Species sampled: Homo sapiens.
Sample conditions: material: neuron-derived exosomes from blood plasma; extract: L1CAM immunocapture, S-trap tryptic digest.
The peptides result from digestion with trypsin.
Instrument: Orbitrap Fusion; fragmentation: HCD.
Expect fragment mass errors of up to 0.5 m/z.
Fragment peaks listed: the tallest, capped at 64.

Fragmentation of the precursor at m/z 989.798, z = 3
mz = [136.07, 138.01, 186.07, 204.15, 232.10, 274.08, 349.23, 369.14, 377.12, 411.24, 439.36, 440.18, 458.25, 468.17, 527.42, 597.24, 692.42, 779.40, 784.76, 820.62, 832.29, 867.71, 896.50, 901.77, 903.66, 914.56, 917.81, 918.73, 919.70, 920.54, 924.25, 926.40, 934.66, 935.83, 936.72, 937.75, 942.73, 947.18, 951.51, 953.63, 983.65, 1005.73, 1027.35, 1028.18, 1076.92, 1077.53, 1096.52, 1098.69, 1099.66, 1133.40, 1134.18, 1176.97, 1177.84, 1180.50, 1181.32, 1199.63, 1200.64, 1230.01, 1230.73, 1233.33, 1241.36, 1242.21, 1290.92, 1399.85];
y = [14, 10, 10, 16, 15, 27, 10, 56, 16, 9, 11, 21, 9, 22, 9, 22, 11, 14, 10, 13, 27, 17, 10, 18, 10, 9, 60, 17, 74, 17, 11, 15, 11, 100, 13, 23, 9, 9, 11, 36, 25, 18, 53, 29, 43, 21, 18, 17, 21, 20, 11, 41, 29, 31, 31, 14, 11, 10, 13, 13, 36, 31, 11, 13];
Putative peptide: EPC(+57.02)VESLVSQYFQ(+0.98)TVTDYGKDLMEK
Probability correct: 0.40
Next best: EPC(+57.02)VESLVSQ(+0.98)YFQTVTDYGKDLMEK (0.35); EPC(+57.02)VESLVSQYFQTVTDYGKDLMEK at M+1 (0.25)
Protein: Apolipoprotein A-II (APOA2, P02652)
Fragment matches for the first candidate:
y3^2: 204.15
y7: 820.62
y9: 1098.69
y10: 1199.63
y12: 1399.85
y15^2: 919.70
y17^2: 1027.35
y18^2: 1076.92
y19^2: 1133.40
y20^2: 1176.97
y21^2: 1241.36
b13^2: 784.76
b16^2: 935.83
b3-18: 369.14
b4-18: 468.17
b5-18: 597.24
b8-18: 896.50
b16-18^2: 926.40
b8 or y23^3: 914.56
imm Y: 136.07
y10+i: 1200.64